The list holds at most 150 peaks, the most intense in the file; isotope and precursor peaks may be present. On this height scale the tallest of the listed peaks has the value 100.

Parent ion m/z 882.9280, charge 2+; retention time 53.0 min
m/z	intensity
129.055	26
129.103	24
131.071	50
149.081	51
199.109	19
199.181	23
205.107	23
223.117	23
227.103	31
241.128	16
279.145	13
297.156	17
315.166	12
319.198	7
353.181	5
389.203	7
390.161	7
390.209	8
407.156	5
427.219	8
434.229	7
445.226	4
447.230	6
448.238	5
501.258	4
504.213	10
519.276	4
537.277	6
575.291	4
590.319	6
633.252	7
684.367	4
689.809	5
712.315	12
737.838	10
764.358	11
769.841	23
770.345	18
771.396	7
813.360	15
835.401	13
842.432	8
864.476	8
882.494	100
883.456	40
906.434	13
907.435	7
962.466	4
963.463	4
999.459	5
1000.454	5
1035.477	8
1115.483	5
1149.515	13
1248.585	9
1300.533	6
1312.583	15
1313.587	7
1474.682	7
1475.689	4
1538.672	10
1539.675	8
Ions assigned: 764.358: y6, 835.401: y7, 906.434: y8, 1035.477: y9, 1149.515: y10, 1312.583: y11, 1538.672: y13, 769.841: y13++, 129.103: y1-H2O, 771.396: y7-CH4SO, 842.432: y8-CH4SO, 1248.585: y11-CH4SO, 712.315: y12-H2O++, 1474.682: y13-CH4SO, 737.838: y13-CH4SO++, 199.181: a2, 407.156: int(EYN), 504.213: int(M(+15.99)LNE), 633.252: int(PEYNE), 770.345: y13++ M+1, 907.435: y8 M+1, 1313.587: y11 M+1, 1475.689: y13-CH4SO M+1, 1539.675: y13 M+1
What it could be:
* LIPEYNEAANM(+15.99)LNEK | near certain, 99%
Theoretical neutral mass: 1763.8400 Da
Bonds covered: 7 of 14
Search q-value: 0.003
Organism: Plasmodium falciparum
Order not shown by the fragments: P3-E4, N10-K15

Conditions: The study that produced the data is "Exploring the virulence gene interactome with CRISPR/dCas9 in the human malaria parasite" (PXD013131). Material from Plasmodium falciparum 3D7 was analysed. Conditions of this sample: strain: 3D7. Protein cleavage by trypsin. Instrument: Q Exactive HF-X; fragmentation: HCD.